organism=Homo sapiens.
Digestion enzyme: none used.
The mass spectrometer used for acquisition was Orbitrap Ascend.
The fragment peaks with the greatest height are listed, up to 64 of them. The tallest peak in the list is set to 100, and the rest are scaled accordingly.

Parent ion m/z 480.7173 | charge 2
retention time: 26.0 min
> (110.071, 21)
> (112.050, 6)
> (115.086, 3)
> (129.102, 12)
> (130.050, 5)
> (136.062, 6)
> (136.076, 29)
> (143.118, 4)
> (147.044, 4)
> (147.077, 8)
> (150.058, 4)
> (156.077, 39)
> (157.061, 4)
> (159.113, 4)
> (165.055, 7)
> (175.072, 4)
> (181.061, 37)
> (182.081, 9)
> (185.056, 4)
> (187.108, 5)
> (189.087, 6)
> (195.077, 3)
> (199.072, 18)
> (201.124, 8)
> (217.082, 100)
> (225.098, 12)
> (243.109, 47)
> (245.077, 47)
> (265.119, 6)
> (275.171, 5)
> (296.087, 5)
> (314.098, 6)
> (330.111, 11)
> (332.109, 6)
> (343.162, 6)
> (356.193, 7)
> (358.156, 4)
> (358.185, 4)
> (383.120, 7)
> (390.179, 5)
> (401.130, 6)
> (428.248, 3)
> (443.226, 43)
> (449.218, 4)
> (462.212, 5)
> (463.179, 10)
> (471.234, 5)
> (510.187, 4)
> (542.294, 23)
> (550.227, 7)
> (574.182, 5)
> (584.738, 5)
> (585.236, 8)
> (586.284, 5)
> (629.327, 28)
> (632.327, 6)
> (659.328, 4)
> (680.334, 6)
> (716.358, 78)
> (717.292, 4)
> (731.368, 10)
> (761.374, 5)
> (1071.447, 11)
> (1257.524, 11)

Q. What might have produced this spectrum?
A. DESSVSISH
Confidence: 99%
Competing matches: none in contention

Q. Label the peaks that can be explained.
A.
H immonium 110.071
internal SS-CO 147.077
y1 156.077
internal SS-H2O 157.061
internal SV-CO 159.113
internal SS 175.072
internal SV 187.108
internal SI 201.124
a2 217.082
y2-H2O 225.098
y2 243.109
b2 245.077
b3-H2O 314.098
b3 332.109
y3 356.193
b4-H2O 401.130
y4 443.226
y5 542.294
y6 629.327
y7 716.358

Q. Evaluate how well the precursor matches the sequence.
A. Taking 480.7171 as the calculated m/z, the error equals +0.5 ppm.

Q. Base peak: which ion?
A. m/z 217.082 is identified as a2, representing the first 2 residues (DE), charge 1+, minus CO.

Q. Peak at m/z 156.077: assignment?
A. The ion at m/z 156.077 is y1, corresponding to the last residue (H), charge 1+.

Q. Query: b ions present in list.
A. b2 and b3.